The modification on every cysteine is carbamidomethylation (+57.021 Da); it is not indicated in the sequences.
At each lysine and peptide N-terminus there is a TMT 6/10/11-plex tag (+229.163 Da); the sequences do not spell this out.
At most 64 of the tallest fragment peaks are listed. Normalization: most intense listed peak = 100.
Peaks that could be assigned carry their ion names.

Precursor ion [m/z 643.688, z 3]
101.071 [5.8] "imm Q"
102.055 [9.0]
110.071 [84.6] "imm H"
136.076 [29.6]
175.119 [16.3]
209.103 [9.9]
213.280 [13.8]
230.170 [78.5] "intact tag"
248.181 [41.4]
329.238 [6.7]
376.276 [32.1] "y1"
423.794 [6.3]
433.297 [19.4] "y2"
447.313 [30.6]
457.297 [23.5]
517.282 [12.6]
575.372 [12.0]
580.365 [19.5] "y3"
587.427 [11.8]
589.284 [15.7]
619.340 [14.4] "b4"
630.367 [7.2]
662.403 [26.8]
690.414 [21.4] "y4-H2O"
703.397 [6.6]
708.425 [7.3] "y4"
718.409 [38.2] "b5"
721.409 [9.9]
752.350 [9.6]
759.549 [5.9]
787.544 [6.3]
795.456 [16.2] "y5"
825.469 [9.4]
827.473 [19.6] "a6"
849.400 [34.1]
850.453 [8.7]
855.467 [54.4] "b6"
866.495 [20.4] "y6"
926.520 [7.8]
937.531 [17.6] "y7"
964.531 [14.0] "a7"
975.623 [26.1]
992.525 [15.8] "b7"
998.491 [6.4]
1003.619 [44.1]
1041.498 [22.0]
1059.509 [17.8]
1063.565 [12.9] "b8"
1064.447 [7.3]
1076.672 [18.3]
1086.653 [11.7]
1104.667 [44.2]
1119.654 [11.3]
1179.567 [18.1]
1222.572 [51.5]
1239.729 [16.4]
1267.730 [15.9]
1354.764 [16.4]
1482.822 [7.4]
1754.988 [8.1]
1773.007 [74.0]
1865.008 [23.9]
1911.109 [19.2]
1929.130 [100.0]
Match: FGQGVHHAASQFGK 99%
Modifications: only the fixed ones
Explained intensity: 35%
Backbone bonds with an ion: 10 of 13
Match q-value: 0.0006
Source protein: Suprabasin (SBSN, Q6UWP8)

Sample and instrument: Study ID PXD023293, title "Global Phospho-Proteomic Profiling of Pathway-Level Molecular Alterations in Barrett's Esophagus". The biological material was derived from Homo sapiens. Sample conditions: material: esophageal biopsy; multiplexed: Barrett's esophagus, paired adjacent normal and non-Barrett's control biopsies. The proteins underwent trypsin digestion. Mass spectrometer used: Q Exactive HF-X. Processing: isotope clusters collapsed and converted to charge 1; other peaks left as measured.